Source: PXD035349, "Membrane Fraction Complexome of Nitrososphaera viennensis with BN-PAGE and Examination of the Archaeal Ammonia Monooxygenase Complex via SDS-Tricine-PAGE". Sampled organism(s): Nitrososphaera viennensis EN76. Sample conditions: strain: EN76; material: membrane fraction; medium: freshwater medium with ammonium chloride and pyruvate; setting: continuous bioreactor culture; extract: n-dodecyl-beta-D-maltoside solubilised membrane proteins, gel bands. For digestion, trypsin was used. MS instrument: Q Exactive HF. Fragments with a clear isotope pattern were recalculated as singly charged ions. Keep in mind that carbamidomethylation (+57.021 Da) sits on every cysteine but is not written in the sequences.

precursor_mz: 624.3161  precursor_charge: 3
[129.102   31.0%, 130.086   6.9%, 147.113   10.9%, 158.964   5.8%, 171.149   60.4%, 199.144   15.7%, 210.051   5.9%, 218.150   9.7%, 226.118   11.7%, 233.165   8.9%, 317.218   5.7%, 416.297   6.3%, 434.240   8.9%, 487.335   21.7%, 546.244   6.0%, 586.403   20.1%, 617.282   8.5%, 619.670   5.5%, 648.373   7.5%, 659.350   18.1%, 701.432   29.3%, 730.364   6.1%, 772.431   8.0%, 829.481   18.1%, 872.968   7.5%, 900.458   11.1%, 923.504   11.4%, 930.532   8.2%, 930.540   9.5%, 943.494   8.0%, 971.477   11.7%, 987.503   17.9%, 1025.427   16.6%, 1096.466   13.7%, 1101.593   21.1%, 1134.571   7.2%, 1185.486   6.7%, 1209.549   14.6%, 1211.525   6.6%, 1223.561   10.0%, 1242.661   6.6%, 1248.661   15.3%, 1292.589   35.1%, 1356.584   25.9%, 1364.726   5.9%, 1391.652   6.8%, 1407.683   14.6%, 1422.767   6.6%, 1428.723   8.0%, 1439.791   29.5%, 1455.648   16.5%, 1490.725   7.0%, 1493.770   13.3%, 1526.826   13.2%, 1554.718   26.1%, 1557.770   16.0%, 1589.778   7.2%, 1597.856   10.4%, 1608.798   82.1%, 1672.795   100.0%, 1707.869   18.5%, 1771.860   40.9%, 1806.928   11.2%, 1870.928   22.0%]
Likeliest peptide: VVDEADRSVHDALM[+15.9949]VAK
Chance of being right: 0.99
Modified residues: oxidation on M14; Molecular formula: C78H131N23O28S; Monoisotopic mass: 1869.9255 Da; Precursor mass error: +0.5 ppm; Intensity explained: 51%; Bond coverage: 11 of 16; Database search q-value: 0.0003; From protein: Archaeal thermosome (thsA, A0A060HVX6); Residues: 387-403; Precursor neutral mass: 1869.926 Da; Order not shown by the fragments: A5-D6, R7-V9, H10-D11, A12-L13
Peak identities:
129.102: y(1)-H2O
130.086: y(1)-NH3
147.113: y(1)
171.149: a(2)
199.144: b(2)
218.150: y(2)
317.218: y(3)
648.373: y(6)
900.458: y(8)
971.477: b(9)
1223.561: b(11)
1242.661: y(11)
1364.726: y(13)-CH4SO
1407.683: b(13)
1428.723: y(13)
1490.725: b(14)-CH4SO
1493.770: y(14)-CH4SO
1554.718: b(14)
1557.770: y(14)
1608.798: y(15)-CH4SO
1672.795: y(15)
1707.869: y(16)-CH4SO
1771.860: y(16)
1870.928: precursor